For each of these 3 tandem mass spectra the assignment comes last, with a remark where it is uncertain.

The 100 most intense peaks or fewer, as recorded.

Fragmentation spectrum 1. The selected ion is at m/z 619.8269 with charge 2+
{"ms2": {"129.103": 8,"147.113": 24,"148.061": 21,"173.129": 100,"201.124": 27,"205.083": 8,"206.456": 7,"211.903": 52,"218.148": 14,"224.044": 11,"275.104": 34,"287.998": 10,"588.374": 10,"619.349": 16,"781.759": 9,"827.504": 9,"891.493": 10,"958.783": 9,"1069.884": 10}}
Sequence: SIM[Oxidation]GVM[Oxidation]SLGIAK
Confidence: high, 90%
From protein: Phosphocarrier protein HPr (ptsH, P08877)
Fragment assignments:
129.103,y1-H2O
147.113,y1
173.129,a2
201.124,b2
218.148,y2
588.374,y6
827.504,y9-CH4SO
891.493,y9

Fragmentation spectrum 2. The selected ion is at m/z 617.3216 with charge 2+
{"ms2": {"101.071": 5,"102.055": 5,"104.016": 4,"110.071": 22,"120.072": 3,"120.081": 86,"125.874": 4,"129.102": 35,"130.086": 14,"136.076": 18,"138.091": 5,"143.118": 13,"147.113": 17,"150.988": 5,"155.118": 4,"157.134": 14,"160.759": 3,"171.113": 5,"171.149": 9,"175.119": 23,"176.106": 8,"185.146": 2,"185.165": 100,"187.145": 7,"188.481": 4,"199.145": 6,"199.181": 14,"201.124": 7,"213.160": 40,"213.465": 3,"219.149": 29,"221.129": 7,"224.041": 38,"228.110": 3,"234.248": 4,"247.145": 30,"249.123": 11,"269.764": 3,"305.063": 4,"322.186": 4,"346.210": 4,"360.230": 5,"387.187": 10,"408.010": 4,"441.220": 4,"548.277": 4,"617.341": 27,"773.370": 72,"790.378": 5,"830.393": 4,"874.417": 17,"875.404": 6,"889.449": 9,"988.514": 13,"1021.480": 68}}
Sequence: IVFTPNSNWR
Confidence: high, 90%
From protein: Xylose repressor (xylR, P94490)
Fragment assignments:
120.081,F immonium
175.119,y1
185.165,a2
213.160,b2
219.149,internal VF-CO
221.129,internal FT-CO
247.145,internal VF
249.123,internal FT
360.230,b3
387.187,y6++
773.370,y6
874.417,y7
1021.480,y8

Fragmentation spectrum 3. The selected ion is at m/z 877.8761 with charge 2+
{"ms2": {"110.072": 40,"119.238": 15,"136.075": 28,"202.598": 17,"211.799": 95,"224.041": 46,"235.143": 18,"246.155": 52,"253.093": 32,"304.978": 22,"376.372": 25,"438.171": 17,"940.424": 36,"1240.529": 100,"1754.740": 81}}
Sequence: YVDHGQDAEYAMEAR
Confidence: low, 60%
Close rivals: something unlisted (low, 40%)
Fragment assignments:
110.072,H immonium
136.075,Y immonium
235.143,a2
246.155,y2
253.093,internal DH
438.171,internal DHGQ
940.424,y8
1240.529,y11
1754.740,precursor

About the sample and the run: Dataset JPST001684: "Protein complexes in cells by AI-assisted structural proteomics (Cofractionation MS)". The material is from Bacillus subtilis subsp. subtilis str. 168. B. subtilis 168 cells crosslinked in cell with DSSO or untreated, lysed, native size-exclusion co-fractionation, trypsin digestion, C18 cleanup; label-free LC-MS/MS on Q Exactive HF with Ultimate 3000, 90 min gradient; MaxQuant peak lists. Proteolysis was carried out with trypsin.